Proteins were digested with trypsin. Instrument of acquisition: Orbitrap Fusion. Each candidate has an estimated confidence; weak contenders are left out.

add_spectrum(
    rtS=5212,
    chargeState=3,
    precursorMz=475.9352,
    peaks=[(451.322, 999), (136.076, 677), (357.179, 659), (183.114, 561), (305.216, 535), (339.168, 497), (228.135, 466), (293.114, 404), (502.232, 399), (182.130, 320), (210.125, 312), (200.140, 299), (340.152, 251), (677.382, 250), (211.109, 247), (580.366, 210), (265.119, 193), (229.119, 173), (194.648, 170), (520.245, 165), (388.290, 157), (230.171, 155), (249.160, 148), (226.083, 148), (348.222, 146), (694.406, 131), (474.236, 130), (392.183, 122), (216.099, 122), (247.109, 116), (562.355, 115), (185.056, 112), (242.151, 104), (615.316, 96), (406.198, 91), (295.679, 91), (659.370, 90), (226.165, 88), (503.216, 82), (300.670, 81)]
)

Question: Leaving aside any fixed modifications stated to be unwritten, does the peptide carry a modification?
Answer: Yes; a TMTpro tag on K9.

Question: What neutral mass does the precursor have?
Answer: Using (m/z − 1.00728) × 3, the mass is 1424.784 Da.

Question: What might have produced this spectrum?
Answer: QVEYLVNEK(tmtpro) (confidence 99%)

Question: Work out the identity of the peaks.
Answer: 136.076 = imm. Y, 200.140 = a2+, 210.125 = b2-H2O+, 211.109 = b2-NH3+, 226.165 = y1++, 228.135 = b2+, 229.119 = internal-VE, 265.119 = internal-EY-CO, 293.114 = internal-EY, 305.216 = whole tag, 339.168 = b3-H2O+, 340.152 = b3-NH3+, 357.179 = b3+, 392.183 = internal-VEY, 406.198 = internal-EYL, 451.322 = y1+, 502.232 = b4-H2O+, 503.216 = b4-NH3+, 520.245 = b4+, 562.355 = y2-H2O+, 580.366 = y2+, 615.316 = b5-H2O+, 677.382 = y3-NH3+, 694.406 = y3+

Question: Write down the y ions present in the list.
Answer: y1, y2 and y3.

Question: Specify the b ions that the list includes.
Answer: b2, b3 and b4.

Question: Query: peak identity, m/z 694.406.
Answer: The annotation at m/z 694.406 is y3+, which stands for the last 3 residues (NEK), charge 1+.

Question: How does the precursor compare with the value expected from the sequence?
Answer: Taking 475.9351 as the calculated m/z, the error equals +0.1 ppm.